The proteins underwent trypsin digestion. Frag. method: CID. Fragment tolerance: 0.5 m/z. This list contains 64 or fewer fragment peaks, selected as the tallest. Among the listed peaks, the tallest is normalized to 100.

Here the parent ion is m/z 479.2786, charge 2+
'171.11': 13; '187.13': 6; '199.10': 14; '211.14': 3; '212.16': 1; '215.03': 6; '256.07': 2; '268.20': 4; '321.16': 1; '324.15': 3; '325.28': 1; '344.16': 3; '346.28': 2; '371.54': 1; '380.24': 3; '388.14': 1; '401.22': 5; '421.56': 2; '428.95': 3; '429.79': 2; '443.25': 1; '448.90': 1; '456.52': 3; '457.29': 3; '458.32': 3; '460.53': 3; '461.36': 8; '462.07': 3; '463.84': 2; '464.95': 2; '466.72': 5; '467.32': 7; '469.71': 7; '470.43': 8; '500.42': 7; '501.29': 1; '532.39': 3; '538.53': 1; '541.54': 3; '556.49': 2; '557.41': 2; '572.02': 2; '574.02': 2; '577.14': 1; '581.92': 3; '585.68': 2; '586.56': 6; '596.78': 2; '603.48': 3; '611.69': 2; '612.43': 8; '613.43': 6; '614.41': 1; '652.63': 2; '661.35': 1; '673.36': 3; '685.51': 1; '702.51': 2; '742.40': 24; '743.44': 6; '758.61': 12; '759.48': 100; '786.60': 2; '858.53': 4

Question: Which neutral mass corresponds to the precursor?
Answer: Mass (neutral) 956.543 Da, computed as (m/z − 1.00728) × 2.

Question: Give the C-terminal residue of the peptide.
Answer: K = lysine.

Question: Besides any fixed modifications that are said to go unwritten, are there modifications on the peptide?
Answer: Yes: a heavy SILAC label on K8.

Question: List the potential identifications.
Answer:
#1 VVFNEITK[Label:13C(6)15N(2)]	very high, 98%

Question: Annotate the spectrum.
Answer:
  171.11 a2
  199.10 b2
  380.24 y6^2+
  470.43 prec-H2O^2+
  612.43 y5
  702.51 b6
  742.40 y6-NH3
  743.44 y6-NH3 M+1
  759.48 y6
  858.53 y7

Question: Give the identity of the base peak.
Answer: For m/z 759.48, the assignment is y6: the last 6 residues (FNEITK), charge 1+.

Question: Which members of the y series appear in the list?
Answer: y5, y6 and y7.

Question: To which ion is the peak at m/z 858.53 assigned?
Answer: The ion y7 accounts for m/z 858.53: the last 7 residues (VFNEITK), charge 1+.

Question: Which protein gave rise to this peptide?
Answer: DNA topoisomerase 1 (topA, Q06AK7), residues 108 to 115; it is shared, with other genes numbering 2.